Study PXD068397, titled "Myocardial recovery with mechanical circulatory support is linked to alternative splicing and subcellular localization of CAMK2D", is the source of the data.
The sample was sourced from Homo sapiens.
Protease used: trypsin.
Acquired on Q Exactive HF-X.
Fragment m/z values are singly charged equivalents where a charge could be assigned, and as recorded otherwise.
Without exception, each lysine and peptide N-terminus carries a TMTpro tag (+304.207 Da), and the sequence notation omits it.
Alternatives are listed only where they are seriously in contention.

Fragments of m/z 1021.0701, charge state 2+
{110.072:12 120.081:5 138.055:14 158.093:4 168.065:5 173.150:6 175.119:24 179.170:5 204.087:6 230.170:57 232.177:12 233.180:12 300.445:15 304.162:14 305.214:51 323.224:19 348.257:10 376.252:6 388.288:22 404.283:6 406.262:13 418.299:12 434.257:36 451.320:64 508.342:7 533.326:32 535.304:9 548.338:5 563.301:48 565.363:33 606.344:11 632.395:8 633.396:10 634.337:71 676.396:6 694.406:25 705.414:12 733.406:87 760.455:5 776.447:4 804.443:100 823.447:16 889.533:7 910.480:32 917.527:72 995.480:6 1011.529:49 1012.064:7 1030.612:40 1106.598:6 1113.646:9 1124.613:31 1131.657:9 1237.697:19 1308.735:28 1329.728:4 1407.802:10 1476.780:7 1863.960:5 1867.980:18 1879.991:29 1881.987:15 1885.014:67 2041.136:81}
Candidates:
#1 EEAVALLTSEENK [0.99]
Chemical formula: C76[13C]14H151N17[15N]4O31
Theoretical neutral mass: 2040.1236 Da
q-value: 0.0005
Organism: Homo sapiens
Measured neutral mass: 2040.126 Da
Peak identities:
m/z 804.443: b5
m/z 733.406: b4
m/z 2041.136: precursor
m/z 917.527: b6
m/z 634.337: b3
m/z 451.320: y1
m/z 305.214: tag ion
m/z 1011.529: y6
m/z 563.301: b2
m/z 1030.612: b7
m/z 434.257: b1
m/z 565.363: y2
m/z 910.480: y5
m/z 1124.613: y7
m/z 1308.735: y9
m/z 694.406: y3
m/z 1237.697: y8
m/z 823.447: y4
m/z 406.262: a1
m/z 705.414: a4
m/z 606.344: a3
m/z 1407.802: y10
m/z 1131.657: b8
m/z 535.304: a2
m/z 1113.646: b8-H2O
m/z 1012.064: precursor-H2O++
m/z 1476.780: b11
m/z 889.533: a6
m/z 1106.598: y7-H2O
m/z 676.396: y3-H2O
m/z 548.338: y2-NH3
m/z 1329.728: b10-H2O
m/z 776.447: a5